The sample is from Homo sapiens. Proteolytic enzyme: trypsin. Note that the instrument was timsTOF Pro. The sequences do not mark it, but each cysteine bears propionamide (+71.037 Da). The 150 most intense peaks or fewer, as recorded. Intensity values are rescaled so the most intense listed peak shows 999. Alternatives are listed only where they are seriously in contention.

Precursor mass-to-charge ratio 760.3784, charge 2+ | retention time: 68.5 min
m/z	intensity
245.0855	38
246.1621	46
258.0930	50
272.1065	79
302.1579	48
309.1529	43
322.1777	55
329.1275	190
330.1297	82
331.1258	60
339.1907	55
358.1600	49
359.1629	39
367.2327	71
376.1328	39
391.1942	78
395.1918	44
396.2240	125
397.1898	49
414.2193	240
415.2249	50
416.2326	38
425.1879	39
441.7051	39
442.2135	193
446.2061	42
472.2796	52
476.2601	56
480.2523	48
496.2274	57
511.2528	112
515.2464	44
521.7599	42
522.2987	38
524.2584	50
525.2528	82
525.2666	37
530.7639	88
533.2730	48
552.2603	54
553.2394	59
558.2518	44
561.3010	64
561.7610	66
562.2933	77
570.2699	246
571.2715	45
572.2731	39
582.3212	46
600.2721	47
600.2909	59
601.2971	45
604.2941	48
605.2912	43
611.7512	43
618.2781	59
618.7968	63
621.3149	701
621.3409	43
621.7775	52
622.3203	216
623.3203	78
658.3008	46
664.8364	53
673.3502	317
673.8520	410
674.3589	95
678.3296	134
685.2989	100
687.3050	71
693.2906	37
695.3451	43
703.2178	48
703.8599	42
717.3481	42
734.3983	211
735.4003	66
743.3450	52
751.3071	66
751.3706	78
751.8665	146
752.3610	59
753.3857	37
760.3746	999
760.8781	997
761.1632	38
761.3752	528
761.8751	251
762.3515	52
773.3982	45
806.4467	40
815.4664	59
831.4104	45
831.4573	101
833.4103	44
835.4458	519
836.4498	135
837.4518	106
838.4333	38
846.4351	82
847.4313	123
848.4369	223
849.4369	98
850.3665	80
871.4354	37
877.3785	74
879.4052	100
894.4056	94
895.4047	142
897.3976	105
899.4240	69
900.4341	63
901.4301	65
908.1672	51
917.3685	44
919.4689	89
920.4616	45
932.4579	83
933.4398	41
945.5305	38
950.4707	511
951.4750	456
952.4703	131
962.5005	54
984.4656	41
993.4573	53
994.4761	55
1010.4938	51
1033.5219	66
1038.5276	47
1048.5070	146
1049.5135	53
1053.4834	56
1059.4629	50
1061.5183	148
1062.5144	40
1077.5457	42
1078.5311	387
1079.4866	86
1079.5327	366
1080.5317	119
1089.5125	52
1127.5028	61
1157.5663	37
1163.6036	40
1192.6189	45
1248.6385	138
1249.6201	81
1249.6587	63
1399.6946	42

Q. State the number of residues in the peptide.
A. The peptide is 12 residues long.

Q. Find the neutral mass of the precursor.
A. By the relation M = (m/z − 1.00728) × 2, M is 1518.742 Da.

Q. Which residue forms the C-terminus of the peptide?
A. R, arginine.

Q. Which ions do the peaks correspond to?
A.
* 524.26 = y3 +WYR
* 621.31 = y4 +P
* 734.40 = y5 +I
* 835.45 = y6 +T
* 950.47 = y7 +N(+0.98)
* 1078.53 = y8 +Q
* 1248.64 = y10 +GL
* 673.35 = y11++ +P
* 272.11 = b2 +CP
* 329.13 = b3 +G
* 442.21 = b4 +L
* 570.27 = b5 +Q
* 685.30 = b6 +N(+0.98)
* 899.42 = b8 +TI
* 932.46 = y7-H2O
* 933.44 = y7-NH3
* 530.76 = y8-H2O++
* 664.84 = y11-NH3++
* 552.26 = b5-H2O
* 553.24 = b5-NH3
* 414.22 = a4
* 871.44 = a8
* 751.37 = p-H2O++
* 760.37 = p++
* 396.22 = int. PGLQ
* 511.25 = int. PGLQN(+0.98)
* 330.13 = b3 isotope
* 415.22 = a4 isotope
* 571.27 = b5 isotope
* 622.32 = y4 isotope
* 623.32 = y4 2nd isotope
* 673.85 = y11++ isotope
* 674.36 = y11++ 2nd isotope
* 735.40 = y5 isotope
* 760.88 = p++ isotope
* 761.38 = p++ 2nd isotope
* 761.88 = p++ 3rd isotope
* 836.45 = y6 isotope
* 837.45 = y6 2nd isotope
* 900.43 = b8 isotope
* 901.43 = b8 2nd isotope
* 951.48 = y7 isotope
* 952.47 = y7 2nd isotope
* 1079.53 = y8 isotope
* 1080.53 = y8 2nd isotope

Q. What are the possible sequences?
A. CPGLQN(+0.98)TIPWYR (near certain, 99%)

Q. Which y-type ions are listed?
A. y3, y4, y5, y6, y7, y8, y10 and y11.

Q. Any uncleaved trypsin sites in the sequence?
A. Missed cleavages: none.

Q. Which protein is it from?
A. IgGFc-binding protein (FCGBP, Q9Y6R7), residues 5265 to 5276.